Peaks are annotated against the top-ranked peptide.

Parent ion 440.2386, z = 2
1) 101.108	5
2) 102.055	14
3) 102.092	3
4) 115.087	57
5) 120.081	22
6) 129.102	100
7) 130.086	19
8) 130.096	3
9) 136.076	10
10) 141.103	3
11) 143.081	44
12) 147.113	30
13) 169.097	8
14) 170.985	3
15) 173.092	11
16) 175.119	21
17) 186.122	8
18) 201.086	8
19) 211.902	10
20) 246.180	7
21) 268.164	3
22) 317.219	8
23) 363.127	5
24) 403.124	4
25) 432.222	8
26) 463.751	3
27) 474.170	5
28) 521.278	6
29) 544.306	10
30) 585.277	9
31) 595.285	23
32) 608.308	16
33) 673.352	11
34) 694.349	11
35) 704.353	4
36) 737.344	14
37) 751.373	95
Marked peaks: 751.373 [y6]; 595.285 [y4]; 175.119 [y1]; 102.055 [E immonium]; 694.349 [y5]; 136.076 [Y immonium]; 432.222 [y3]; 169.097 [b2-NH3]; 186.122 [b2]; 101.108 [a1]; 268.164 [b3-NH3]
Likeliest peptide: KGVYQER
How sure: confident, 99%
Mods: none
Precursor mass error: +1.9 ppm
Matched intensity: 33%
Bond coverage: 5 of 6
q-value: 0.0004
Taxon: Bacillus subtilis
Neutral mass: 878.463 Da
Residues whose order the peaks leave open: Q5-E6

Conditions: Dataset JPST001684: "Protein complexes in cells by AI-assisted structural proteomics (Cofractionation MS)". The analysed material came from Bacillus subtilis subsp. subtilis str. 168. The study maps protein–protein interactions in Bacillus subtilis by combining in-cell crosslinking MS, co-fractionation MS and AlphaFold-Multimer structure prediction. In this co-fractionation dataset, lysates of cells crosslinked in vivo with DSSO and of untreated cells (three replicates each) were separated by size exclusion chromatography and fractions analysed by label-free LC-MS/MS to compare co-elution profiles. The proteins had been digested by trypsin. Analysis was carried out on Q Exactive.